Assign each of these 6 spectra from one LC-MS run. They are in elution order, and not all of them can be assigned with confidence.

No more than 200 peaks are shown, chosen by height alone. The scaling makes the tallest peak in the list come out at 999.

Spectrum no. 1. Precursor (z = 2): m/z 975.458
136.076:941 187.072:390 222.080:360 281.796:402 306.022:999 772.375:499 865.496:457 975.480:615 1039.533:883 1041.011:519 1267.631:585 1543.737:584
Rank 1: DAGYEFDIC[Propionamide]FTSVQKR (prob. 0.40)
Peak identities: 865.496 [y7]; 1039.533 [y8]; 1267.631 [y10]; 1543.737 [y12]; 772.375 [y12++]; 187.072 [b2]; 136.076 [imm Y]

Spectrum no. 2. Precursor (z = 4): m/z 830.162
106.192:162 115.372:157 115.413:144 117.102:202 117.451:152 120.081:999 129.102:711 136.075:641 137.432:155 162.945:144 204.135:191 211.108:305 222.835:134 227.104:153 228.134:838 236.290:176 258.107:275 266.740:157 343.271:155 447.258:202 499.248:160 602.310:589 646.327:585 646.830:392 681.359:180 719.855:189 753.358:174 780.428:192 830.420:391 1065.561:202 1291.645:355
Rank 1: VQEQLGNDVVEKYDYVFPEN[Deamidated]GLVAYKDGK (prob. 0.85)
Chemical formula: C150H225N35O50 | Share of listed intensity explained: 62% | Backbone bonds with an ion: 7 of 28 | Taxon: Homo sapiens | Residues the ladder does not order: V1-Q2, E3-F17, P18-E19, N20-L22, A24-Y25, K26-D27, G28-K29
Peak identities: 204.135 [y2]; 447.258 [y4]; 681.359 [y6]; 780.428 [y7]; 1065.561 [y10]; 646.327 [y12++]; 228.134 [b2]; 129.102 [y1-H2O]; 211.108 [b2-NH3]; 227.104 [internal-PE]; 258.107 [internal-QE]; 120.081 [imm F]; 136.075 [imm Y]; 646.830 [y12++ 13C]

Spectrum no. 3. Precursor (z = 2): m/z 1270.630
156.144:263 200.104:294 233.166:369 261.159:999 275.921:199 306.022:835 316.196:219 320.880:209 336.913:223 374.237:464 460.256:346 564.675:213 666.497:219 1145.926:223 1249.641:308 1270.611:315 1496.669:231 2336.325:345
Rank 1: LFAQLAGDDMEVSATELM[Oxidation]NILNK picked at isotope +1 (prob. 0.60)
Peak identities: 374.237 [y3]; 1249.641 [y11]; 261.159 [b2]; 460.256 [b4]; 233.166 [a2]; 200.104 [internal-AQ]

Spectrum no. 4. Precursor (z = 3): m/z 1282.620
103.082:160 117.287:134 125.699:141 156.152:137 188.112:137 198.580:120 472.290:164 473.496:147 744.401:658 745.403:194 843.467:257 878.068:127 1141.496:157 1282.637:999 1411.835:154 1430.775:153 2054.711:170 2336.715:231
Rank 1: LGEPEDSLGIVSFLC[Carbamidomethyl]SEDASYLTGETVMVGGGTPSRL picked at isotope +2 (prob. 0.60)
Peak identities: 472.290 [y4]; 744.401 [y8]; 843.467 [y9]; 745.403 [y8 13C]

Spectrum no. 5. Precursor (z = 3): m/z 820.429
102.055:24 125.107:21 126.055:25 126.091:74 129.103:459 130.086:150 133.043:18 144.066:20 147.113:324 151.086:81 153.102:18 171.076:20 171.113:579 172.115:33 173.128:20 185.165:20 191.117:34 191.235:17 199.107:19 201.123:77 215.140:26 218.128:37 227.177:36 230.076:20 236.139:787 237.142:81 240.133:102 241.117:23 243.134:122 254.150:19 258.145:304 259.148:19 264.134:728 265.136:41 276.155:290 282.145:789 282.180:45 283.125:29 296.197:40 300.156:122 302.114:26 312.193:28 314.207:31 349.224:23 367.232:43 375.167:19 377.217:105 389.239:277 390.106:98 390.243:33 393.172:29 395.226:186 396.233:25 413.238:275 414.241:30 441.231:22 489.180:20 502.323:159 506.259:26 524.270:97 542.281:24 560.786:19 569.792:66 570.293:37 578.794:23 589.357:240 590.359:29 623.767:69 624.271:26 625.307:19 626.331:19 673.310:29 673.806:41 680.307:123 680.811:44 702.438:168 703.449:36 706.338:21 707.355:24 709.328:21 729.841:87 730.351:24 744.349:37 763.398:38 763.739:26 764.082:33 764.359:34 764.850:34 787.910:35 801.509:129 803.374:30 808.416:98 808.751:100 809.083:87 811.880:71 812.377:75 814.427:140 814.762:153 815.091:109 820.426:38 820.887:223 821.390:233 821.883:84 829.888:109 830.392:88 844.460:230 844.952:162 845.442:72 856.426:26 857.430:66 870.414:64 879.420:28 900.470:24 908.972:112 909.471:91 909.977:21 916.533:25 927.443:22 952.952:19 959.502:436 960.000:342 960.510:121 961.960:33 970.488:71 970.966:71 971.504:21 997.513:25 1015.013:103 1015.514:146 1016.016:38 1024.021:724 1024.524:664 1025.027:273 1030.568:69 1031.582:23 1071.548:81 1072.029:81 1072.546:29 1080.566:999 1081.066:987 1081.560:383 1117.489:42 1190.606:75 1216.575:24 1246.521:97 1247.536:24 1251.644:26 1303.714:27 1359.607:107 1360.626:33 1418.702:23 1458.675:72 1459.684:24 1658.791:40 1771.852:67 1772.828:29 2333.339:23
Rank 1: [Acetyl]-EKIETELRDIC[Carbamidomethyl]NDVLSLLEK (prob. 0.80)
Peak identities: 147.113 [y1]; 276.155 [y2]; 389.239 [y3]; 502.323 [y4]; 589.357 [y5]; 702.438 [y6]; 801.509 [y7]; 916.533 [y8]; 1030.568 [y9]; 1190.606 [y10]; 1418.702 [y12]; 787.910 [y13++]; 844.460 [y14++]; 908.972 [y15++]; 959.502 [y16++]; 1024.021 [y17++]; 1080.566 [y18++]; 300.156 [b2]; 413.238 [b3]; 542.281 [b4]; 578.794 [b9++]; 829.888 [b13++]; 879.420 [b14++]; 129.103 [y1-H2O]; 130.086 [y1-NH3]; 258.145 [y2-H2O]; 900.470 [y15-NH3++]; 1015.013 [y17-H2O++]; 1015.514 [y17-NH3++]; 1071.548 [y18-H2O++]; 282.145 [b2-H2O]; 283.125 [b2-NH3]; 395.226 [b3-H2O]; 524.270 [b4-H2O]; 569.792 [b9-H2O++]; 1251.644 [b10-H2O]; 626.331 [b10-H2O++]; 870.414 [b14-H2O++]; 927.443 [b15-NH3++]; 970.966 [b16-NH3++]; 144.066 [a1]; 814.427 [parent-H2O+++]; 820.426 [parent+++]; 173.128 [internal-LS-CO]; 201.123 [internal-LS]; 215.140 [internal-IE-CO]; 227.177 [internal-LL]; 230.076 [internal-ND]; 243.134 [internal-IE]; 296.197 [internal-LSL-H2O]; 314.207 [internal-LSL]; 390.106 [internal-C[Carbamidomethyl]ND]; 102.055 [imm E]; 133.043 [imm C(cam)]; 259.148 [y2-H2O 13C]; 390.243 [y3 13C]; 396.233 [b3-H2O 13C]; 414.241 [b3 13C]; 570.293 [b9-H2O++ 13C]; 590.359 [y5 13C]; 814.762 [parent-H2O+++ 13C]; 815.091 [parent-H2O+++ 13C2]; 830.392 [b13++ 13C]; 909.471 [y15++ 13C]; 909.977 [y15++ 13C2]; 960.000 [y16++ 13C]; 1016.016 [y17-NH3++ 13C]; 1024.524 [y17++ 13C]; 1025.027 [y17++ 13C2]; 1081.066 [y18++ 13C]; 1081.560 [y18++ 13C2]

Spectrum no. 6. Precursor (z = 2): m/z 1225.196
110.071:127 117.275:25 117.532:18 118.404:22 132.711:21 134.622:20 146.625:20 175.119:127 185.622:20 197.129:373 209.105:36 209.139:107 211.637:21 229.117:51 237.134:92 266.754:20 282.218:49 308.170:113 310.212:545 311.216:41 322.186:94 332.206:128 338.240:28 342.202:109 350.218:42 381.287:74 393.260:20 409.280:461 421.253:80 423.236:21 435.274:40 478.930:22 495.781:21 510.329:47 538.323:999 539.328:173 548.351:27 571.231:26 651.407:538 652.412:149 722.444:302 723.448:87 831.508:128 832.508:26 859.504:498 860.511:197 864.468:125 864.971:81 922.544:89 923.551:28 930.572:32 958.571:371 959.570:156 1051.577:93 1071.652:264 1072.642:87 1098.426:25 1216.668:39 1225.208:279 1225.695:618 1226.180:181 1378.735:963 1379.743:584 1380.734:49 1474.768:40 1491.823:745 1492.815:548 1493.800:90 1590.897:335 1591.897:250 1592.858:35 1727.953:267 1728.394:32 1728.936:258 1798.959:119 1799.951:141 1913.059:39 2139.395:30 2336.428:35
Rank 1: [Delta:H(2)C(2)]-IGIVELAHVLPTEENFLLLFR (prob. 0.90)
Share of listed intensity explained: 81% | Backbone bonds with an ion: 14 of 20 | Taxon: Homo sapiens | Residues the ladder does not order: I1-G2, P11-E14, N15-L17
Peak identities: 175.119 [y1]; 322.186 [y2]; 435.274 [y3]; 548.351 [y4]; 922.544 [y7]; 1378.735 [y11]; 1491.823 [y12]; 1590.897 [y13]; 1727.953 [y14]; 864.468 [y14++]; 197.129 [b2]; 310.212 [b3]; 409.280 [b4]; 538.323 [b5]; 651.407 [b6]; 722.444 [b7]; 859.504 [b8]; 958.571 [b9]; 1071.652 [b10]; 282.218 [a3]; 381.287 [a4]; 510.329 [a5]; 831.508 [a8]; 930.572 [a9]; 1216.668 [parent-NH3++]; 209.105 [internal-AH]; 209.139 [internal-HV-CO]; 229.117 [internal-VE]; 237.134 [internal-HV]; 308.170 [internal-AHV]; 342.202 [internal-IVE]; 350.218 [internal-HVL]; 421.253 [internal-LAHV]; 571.231 [internal-PTEEN]; 110.071 [imm H]; 311.216 [b3 13C]; 539.328 [b5 13C]; 652.412 [b6 13C]; 723.448 [b7 13C]; 832.508 [a8 13C]; 860.511 [b8 13C]; 864.971 [y14++ 13C]; 923.551 [y7 13C]; 959.570 [b9 13C]; 1379.743 [y11 13C]; 1380.734 [y11 13C2]; 1492.815 [y12 13C]; 1591.897 [y13 13C]

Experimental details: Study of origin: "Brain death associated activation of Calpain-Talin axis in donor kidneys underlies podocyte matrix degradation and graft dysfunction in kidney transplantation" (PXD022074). Taxonomy: Homo sapiens. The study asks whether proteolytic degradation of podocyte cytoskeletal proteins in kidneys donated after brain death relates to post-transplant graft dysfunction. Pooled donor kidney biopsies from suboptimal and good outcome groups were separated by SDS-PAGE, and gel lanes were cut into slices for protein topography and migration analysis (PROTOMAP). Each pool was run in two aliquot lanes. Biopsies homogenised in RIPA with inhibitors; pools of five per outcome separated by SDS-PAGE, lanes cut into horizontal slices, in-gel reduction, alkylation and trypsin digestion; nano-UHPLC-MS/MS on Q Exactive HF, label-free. Sample conditions: run type: fraction series; material: kidney cortex biopsy, pooled; fraction: gel slice 18. The peptides come from proteins digested with trypsin. The spectra were recorded on Q Exactive HF.